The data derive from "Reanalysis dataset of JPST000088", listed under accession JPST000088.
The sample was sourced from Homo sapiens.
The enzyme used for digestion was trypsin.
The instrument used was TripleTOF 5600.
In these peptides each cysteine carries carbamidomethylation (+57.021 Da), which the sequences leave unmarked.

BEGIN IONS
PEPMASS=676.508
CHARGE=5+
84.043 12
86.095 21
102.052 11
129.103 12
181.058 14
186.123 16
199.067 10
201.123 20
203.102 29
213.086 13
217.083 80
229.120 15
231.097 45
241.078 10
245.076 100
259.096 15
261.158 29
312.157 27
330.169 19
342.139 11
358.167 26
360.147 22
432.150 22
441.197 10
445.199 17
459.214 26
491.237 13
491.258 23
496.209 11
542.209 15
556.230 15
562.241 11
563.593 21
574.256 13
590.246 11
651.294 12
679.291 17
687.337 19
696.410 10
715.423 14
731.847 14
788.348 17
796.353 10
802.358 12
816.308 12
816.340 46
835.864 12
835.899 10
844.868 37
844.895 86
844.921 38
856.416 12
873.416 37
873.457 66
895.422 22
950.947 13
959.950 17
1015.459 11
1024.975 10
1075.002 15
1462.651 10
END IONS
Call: DELTDLDQSNVTEETPEGEEHHPVADTENK
Estimated probability: 90%
Mods: none; Molecular formula: C138H212N38O61; Theoretical neutral mass: 3377.4655 Da; Bond coverage: 10 of 29; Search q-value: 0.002; Source protein: Isoform 3 of SERPINE1 mRNA-binding protein 1 (SERBP1, Q8NC51-3); Location: 229-258; Precursor neutral mass: 3377.504 Da; Order not fixed by the main ion series: D1-E2, D5-D7, Q8-T15, G18-H22, P23-D26, T27-E28, N29-K30
Explained peaks: 261.158 (y2); 491.237 (y4); 873.416 (y8); 1462.651 (y13); 796.353 (y14++); 844.868 (y15++); 563.593 (y15+++); 245.076 (b2); 358.167 (b3); 459.214 (b4); 802.358 (b7); 129.103 (y1-H2O); 856.416 (y8-NH3); 835.864 (y15-H2O++); 1015.459 (y18-H2O++); 441.197 (b4-H2O); 556.230 (b5-H2O); 217.083 (a2); 330.169 (a3); 542.209 (internal PEGEE); 84.043 (imm. E-H2O); 86.095 (imm. L/I)